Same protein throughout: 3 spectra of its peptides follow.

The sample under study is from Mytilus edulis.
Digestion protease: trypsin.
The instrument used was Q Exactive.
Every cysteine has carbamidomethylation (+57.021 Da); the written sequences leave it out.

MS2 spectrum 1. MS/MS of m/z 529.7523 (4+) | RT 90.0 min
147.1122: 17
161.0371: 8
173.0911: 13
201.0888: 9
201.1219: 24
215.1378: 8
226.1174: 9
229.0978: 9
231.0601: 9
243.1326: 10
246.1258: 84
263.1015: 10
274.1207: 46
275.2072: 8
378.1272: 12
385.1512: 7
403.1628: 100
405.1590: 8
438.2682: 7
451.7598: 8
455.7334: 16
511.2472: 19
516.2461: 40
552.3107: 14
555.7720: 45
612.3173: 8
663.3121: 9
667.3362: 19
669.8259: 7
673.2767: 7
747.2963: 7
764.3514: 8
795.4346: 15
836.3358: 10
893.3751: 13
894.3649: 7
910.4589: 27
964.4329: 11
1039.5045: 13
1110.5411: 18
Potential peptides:
* CIELFDDIAEDKDNYKK, very high
Explained peaks:
y1 147.1122
internal IE-CO 215.1378
internal DD 231.0601
internal IE 243.1326
a2 246.1258
internal FD 263.1015
b2 274.1207
y2 275.2072
internal FDD 378.1272
b3-H2O 385.1512
b3 403.1628
y3 438.2682
y7(2+) 455.7334
y8-H2O(2+) 511.2472
b4 516.2461
y4 552.3107
y9(2+) 555.7720
y10(2+) 612.3173
b5 663.3121
y5 667.3362
y11(2+) 669.8259
y6 795.4346
b7 893.3751
y7 910.4589
y8 1039.5045
y9 1110.5411

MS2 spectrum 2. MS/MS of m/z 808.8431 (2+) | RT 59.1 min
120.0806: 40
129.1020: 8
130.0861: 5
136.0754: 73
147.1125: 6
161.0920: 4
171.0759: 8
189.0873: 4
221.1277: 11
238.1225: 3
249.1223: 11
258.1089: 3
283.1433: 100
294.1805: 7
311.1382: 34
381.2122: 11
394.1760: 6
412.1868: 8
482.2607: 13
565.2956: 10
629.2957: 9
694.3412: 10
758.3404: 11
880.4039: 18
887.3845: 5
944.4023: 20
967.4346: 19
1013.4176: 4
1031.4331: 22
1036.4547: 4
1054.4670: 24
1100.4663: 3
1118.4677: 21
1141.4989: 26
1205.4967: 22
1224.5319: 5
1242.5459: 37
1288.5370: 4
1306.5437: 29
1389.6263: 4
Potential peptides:
* YFTSSSGEEM[Oxidation]TSFK, very high
Explained peaks:
F immonium 120.0806
y1-H2O 129.1020
y1-NH3 130.0861
Y immonium 136.0754
y1 147.1125
internal TS-CO 161.0920
internal TS-H2O 171.0759
internal TS 189.0873
internal FT-CO 221.1277
internal FT 249.1223
a2 283.1433
y2 294.1805
b2 311.1382
y3 381.2122
b3-H2O 394.1760
b3 412.1868
y4 482.2607
y5-CH4SO 565.2956
y5 629.2957
y6-CH4SO 694.3412
y6 758.3404
y8-CH4SO 880.4039
y7 887.3845
y8 944.4023
y9-CH4SO 967.4346
y9-H2O 1013.4176
y9 1031.4331
y10-CH4SO 1054.4670
y10 1118.4677
y11-CH4SO 1141.4989
y11 1205.4967
y12-CH4SO 1242.5459
y12-H2O 1288.5370
y12 1306.5437

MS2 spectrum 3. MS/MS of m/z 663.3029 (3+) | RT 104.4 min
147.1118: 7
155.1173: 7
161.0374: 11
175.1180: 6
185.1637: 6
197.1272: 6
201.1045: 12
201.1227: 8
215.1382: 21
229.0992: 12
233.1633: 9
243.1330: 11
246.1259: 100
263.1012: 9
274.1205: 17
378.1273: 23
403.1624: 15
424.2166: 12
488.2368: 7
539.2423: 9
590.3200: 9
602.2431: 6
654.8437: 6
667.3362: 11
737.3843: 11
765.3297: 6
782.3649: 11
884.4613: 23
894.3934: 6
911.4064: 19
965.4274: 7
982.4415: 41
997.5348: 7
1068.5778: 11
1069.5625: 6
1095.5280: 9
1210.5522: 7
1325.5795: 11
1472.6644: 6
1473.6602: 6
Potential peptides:
* CIELFDDIAEDKDNYK, very high
Explained peaks:
y1 147.1118
internal IE-CO 215.1382
internal IE 243.1330
a2 246.1259
internal FD 263.1012
b2 274.1205
internal FDD 378.1273
b3 403.1624
y3 424.2166
y4 539.2423
y5 667.3362
y6-NH3 765.3297
y6 782.3649
y7 911.4064
y8 982.4415
y9 1095.5280
y10 1210.5522
y11 1325.5795
Probably mixed in: QEAIFFVAGTSR, charge 2, m/z 663.35; its peaks: y1 175.1180, y6 590.3200, y8 884.4613, y9 997.5348, y10 1068.5778

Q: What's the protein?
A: HSP90A (MEDL_57432, A0A8S3UNI6).

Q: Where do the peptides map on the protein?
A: CIELFDDIAEDKDNYK (669-684), CIELFDDIAEDKDNYKK (669-685), YFTSSSGEEMTSFK (714-727).

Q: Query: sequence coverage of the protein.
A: In residues: 31 of 979, or 3%.